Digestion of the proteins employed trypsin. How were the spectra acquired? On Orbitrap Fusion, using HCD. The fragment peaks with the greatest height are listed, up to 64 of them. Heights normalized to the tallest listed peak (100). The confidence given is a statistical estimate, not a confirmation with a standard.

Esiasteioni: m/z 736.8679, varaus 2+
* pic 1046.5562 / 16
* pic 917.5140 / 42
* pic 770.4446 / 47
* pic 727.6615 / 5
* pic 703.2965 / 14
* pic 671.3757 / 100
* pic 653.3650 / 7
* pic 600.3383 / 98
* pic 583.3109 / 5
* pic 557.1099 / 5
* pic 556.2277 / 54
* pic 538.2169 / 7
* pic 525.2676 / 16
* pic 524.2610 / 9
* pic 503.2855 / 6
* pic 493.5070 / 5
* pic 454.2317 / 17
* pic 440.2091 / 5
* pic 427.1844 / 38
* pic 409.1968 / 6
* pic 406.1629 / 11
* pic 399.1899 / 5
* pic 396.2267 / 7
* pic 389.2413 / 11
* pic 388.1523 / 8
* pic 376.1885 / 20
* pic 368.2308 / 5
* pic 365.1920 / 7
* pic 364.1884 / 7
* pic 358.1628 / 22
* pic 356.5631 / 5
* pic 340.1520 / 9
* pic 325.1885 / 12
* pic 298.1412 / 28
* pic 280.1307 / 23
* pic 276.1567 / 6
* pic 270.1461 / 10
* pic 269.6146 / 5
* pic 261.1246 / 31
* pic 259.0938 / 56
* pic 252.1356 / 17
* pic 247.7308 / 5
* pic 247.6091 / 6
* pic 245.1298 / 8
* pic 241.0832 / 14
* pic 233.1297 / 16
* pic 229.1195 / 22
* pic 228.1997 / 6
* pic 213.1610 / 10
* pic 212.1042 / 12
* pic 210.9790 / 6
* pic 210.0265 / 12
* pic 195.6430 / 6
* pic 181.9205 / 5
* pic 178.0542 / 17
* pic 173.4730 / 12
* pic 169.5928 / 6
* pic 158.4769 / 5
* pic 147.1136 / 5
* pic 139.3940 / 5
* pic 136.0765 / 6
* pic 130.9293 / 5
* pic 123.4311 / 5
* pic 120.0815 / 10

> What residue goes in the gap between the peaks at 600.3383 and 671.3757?
The interval measures 71.0374 and matches alanine (A), residue mass 71.0371.

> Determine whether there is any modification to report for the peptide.
Yes. Reportable: cyclisation to pyroglutamate on the N-terminus.

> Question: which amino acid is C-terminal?
Lysine (K)

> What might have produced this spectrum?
{"(pyro)-QSVEEFVAPNLEK": "high"}

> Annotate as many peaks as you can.
147.1136 [y1] | 276.1567 [y2] | 389.2413 [y3] | 503.2855 [y4] | 600.3383 [y5] | 671.3757 [y6] | 770.4446 [y7] | 917.5140 [y8] | 1046.5562 [y9] | 298.1412 [b3] | 427.1844 [b4] | 556.2277 [b5] | 703.2965 [b6] | 583.3109 [y5-NH3] | 653.3650 [y6-H2O] | 280.1307 [b3-H2O] | 538.2169 [b5-H2O] | 270.1461 [a3] | 399.1899 [a4] | 212.1042 [int. PN] | 229.1195 [int. VE] | 241.0832 [int. EE-H2O] | 259.0938 [int. EE] | 325.1885 [int. PNL] | 340.1520 [int. VEE-H2O] | 358.1628 [int. VEE] | 376.1885 [int. EFV] | 388.1523 [int. EEF-H2O] | 396.2267 [int. APNL] | 406.1629 [int. EEF] | 454.2317 [int. PNLE] | 120.0815 [imm F]